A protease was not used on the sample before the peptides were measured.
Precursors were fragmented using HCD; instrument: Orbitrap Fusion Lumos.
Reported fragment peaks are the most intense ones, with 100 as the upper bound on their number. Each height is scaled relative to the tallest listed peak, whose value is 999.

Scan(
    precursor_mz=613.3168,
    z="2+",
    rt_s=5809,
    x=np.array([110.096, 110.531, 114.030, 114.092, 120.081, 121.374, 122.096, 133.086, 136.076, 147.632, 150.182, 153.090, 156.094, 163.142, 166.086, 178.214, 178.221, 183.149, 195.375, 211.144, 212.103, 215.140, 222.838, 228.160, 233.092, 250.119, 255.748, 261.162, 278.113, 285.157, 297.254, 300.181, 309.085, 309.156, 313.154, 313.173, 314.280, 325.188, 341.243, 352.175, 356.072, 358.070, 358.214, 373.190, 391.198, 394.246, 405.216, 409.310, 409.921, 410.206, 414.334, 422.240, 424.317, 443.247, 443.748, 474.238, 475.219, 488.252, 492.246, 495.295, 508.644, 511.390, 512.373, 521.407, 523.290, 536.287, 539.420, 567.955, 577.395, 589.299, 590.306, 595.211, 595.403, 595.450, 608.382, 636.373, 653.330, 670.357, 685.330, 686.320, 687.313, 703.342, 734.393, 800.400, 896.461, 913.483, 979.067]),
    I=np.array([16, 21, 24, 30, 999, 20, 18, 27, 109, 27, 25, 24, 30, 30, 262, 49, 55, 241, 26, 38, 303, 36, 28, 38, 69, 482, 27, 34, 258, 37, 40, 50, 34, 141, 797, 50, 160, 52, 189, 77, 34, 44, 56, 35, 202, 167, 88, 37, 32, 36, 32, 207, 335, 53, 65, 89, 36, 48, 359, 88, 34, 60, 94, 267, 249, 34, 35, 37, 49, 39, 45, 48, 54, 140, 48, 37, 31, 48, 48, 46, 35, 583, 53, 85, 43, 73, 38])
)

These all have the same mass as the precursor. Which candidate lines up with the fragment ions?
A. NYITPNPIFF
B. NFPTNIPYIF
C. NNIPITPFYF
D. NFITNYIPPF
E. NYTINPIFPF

A
Compare the matched b and y ions: 11 for A, 1 for B, 1 for C, 1 for D and 7 for E.

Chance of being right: 99%
Assigned peaks: 166.086 (y(1)) | 313.154 (y(2)) | 523.290 (y(4)) | 734.393 (y(6)) | 278.113 (b(2)) | 391.198 (b(3)) | 492.246 (b(4)) | 589.299 (b(5)) | 703.342 (b(6)) | 800.400 (b(7)) | 913.483 (b(8)) | 373.190 (b(3)-H2O) | 474.238 (b(4)-H2O) | 475.219 (b(4)-NH3) | 685.330 (b(6)-H2O) | 686.320 (b(6)-NH3) | 250.119 (a(2)) | 183.149 (internal PI-CO) | 211.144 (internal PI) | 212.103 (internal PN) | 215.140 (internal IT) | 261.162 (internal IF) | 309.156 (internal PNP) | 325.188 (internal NPI) | 358.214 (internal PIF) | 410.206 (internal TPNP) | 422.240 (internal PNPI) | 120.081 (imm F) | 136.076 (imm Y)